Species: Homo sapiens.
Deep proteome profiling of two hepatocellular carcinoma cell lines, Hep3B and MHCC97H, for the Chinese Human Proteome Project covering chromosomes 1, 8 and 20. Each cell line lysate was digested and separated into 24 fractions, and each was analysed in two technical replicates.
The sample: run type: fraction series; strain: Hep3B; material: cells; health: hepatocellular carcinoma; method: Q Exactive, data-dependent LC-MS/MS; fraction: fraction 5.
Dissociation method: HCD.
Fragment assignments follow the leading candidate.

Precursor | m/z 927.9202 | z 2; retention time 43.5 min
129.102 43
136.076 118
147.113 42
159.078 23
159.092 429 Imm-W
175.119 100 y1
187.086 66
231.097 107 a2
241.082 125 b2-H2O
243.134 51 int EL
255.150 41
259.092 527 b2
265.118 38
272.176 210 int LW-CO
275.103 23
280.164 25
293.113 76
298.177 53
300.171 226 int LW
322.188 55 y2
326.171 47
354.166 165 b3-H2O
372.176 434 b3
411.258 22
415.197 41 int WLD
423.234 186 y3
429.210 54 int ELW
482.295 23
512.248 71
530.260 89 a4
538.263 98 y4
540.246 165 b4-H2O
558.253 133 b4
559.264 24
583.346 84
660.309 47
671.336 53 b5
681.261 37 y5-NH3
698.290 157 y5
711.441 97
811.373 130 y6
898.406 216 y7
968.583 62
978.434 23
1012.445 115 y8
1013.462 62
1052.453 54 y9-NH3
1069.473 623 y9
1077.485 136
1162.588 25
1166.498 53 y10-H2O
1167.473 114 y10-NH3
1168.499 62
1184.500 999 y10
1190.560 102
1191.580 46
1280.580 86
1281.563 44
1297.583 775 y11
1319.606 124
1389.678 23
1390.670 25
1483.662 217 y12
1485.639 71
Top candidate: EELWLDGNSLC(+57.02)DTFR, secure
Modifications: carbamidomethylation on C11 | Calculated mass: 1853.8254 Da | Precursor mass error: +0.2 ppm | Backbone bonds with an ion: 13 of 14 | Protein match: Nuclear RNA export factor 1 (NXF1, Q9UBU9) | Location: 318-332 | Species: Homo sapiens | Order not fixed by the main ion series: none